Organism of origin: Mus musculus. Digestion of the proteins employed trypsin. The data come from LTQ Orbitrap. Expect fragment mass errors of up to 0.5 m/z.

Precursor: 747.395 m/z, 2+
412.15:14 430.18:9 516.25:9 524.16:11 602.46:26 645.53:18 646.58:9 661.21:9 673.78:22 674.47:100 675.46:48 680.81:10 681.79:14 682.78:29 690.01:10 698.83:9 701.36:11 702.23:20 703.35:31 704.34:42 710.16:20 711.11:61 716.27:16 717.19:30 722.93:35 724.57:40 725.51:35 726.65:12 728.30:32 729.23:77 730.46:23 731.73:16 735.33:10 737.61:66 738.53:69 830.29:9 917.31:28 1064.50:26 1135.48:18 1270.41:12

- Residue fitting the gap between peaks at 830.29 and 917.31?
  The gap amounts to 87.02; the matching residue is serine (S) at residue mass 87.03.

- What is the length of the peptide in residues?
  Residues: 14.

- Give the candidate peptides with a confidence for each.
  STGLAFSLYQAMAK[Label:13C(6)] [0.99]

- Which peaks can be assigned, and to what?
  738.53 is precursor-18(2+); 704.34 is y13(2+); 717.19 is y6; 917.31 is y8; 1064.50 is y9; 1135.48 is y10; 412.15 is b5-18; 1270.41 is b12; 430.18 is b5; 830.29 is y7

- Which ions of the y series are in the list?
  y6, y7, y8, y9, y10 and y13.

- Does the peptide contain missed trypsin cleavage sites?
  Missed cleavages: none.

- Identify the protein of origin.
  Serpin H1 (Serpinh1, P19324), residues 46 to 59.

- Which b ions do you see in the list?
  b5 and b12.